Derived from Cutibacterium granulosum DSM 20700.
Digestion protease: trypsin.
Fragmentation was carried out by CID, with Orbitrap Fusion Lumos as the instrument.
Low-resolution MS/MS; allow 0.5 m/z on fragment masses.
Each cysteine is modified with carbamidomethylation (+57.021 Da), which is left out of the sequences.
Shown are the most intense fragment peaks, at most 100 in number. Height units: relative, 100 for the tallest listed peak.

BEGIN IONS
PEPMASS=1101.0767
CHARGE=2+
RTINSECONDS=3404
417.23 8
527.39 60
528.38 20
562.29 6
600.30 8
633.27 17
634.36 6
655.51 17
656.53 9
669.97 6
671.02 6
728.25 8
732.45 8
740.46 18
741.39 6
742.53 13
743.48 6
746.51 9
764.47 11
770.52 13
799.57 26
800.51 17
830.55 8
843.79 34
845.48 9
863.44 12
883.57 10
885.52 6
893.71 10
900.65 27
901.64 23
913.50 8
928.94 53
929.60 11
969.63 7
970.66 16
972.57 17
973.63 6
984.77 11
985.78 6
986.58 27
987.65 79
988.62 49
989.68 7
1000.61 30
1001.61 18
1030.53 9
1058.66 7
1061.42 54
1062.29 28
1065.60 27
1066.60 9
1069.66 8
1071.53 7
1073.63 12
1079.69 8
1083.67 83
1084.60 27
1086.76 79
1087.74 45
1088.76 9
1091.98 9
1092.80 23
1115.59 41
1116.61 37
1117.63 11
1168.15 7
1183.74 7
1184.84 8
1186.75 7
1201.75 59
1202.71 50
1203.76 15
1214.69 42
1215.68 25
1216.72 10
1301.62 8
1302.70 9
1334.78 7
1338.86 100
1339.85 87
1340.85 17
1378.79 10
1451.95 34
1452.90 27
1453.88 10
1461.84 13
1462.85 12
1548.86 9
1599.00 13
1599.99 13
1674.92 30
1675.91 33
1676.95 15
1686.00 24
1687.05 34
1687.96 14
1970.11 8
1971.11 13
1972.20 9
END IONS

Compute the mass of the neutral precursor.
Subtract 1.00728 from the m/z and multiply the result by 2: 2200.139 Da.

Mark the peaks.
m/z 1338.86: y13
m/z 1339.85: y13 13C
m/z 987.65: y10
m/z 1086.76: y11
m/z 527.39: y5
m/z 1201.75: y12
m/z 928.94: y18++
m/z 1202.71: y12 13C
m/z 988.62: y10 13C
m/z 1087.74: y11 13C
m/z 1214.69: b11
m/z 1115.59: b10
m/z 1451.95: y14
m/z 843.79: y16++
m/z 1675.91: b16 13C
m/z 1674.92: b16
m/z 1000.61: b9
m/z 900.65: y9
m/z 1452.90: y14 13C
m/z 799.57: y8
m/z 1215.68: b11 13C
m/z 1686.00: y16
m/z 528.38: y5 13C
m/z 1001.61: b9 13C
m/z 800.51: y8 13C
m/z 972.57: a9
m/z 655.51: y6
m/z 970.66: y10-NH3
m/z 1599.00: y15
m/z 1599.99: y15 13C
m/z 1971.11: y19
m/z 742.53: y7
m/z 863.44: b8
m/z 883.57: y9-NH3
m/z 1091.98: prec-H2O++
m/z 1972.20: y19 13C
m/z 845.48: b8-H2O
m/z 656.53: y6 13C
m/z 417.23: b4
m/z 732.45: b7-H2O
m/z 1301.62: b12
m/z 1069.66: y11-NH3
m/z 1970.11: b19
m/z 1183.74: y12-H2O
m/z 1186.75: a11
m/z 969.63: y10-H2O
m/z 669.97: y13++
m/z 743.48: y7 13C

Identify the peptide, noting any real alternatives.
MVDAVSFLHDVSTGSKPVVGR
Est. probability: 0.99
Lower-ranked matches: nothing close